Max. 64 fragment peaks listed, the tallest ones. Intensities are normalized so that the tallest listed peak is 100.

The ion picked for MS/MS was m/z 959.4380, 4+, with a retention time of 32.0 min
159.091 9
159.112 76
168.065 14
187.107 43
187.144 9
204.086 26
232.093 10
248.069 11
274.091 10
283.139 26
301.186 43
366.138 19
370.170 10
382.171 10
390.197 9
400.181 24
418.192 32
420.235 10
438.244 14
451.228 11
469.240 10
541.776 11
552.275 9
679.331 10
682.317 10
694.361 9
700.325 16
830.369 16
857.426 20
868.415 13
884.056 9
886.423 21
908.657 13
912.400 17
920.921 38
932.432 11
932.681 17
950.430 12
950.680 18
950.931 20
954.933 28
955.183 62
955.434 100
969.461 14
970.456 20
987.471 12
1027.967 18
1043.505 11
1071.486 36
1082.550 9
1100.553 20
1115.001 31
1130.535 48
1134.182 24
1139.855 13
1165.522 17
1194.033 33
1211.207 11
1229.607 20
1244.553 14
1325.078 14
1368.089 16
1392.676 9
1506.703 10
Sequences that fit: no reliable match

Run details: Experimental condition: material: plasma. The digestion used trypsin. Fragmentation technique: HCD.